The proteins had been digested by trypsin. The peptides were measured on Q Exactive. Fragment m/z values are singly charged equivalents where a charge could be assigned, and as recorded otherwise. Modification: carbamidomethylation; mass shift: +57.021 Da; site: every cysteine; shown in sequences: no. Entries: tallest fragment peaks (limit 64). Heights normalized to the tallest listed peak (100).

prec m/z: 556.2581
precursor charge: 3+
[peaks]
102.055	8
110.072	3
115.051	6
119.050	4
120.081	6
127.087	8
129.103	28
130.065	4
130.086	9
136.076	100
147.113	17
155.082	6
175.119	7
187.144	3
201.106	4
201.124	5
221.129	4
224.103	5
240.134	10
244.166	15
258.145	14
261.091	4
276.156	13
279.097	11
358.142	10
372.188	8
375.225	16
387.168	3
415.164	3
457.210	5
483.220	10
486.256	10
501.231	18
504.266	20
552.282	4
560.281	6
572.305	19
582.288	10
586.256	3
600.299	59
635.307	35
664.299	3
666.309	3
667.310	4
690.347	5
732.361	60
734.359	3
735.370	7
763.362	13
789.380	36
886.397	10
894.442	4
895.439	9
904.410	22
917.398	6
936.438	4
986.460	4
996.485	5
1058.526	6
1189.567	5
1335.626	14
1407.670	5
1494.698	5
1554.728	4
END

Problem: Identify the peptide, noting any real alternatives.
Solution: GGEKEVYDGPMEVEK
Assignment confidence: almost certain

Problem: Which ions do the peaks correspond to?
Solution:
immonium E 102.055
b2 115.051
GP-CO internal 127.087
y1-H2O 129.103
y1-NH3 130.086
immonium Y 136.076
y1 147.113
GP internal 155.082
y2-H2O 258.145
ME internal 261.091
y2 276.156
YD internal 279.097
PME internal 358.142
b4 372.188
y3 375.225
GPME internal 415.164
PMEV internal 457.210
b5-H2O 483.220
y4-H2O 486.256
b5 501.231
y4 504.266
a6 572.305
b6-H2O 582.288
PMEVE internal 586.256
b6 600.299
y5 635.307
y6 732.361
a7 735.370
b7 763.362
y7 789.380
y8-H2O 886.397
y8 904.410
b9-H2O 917.398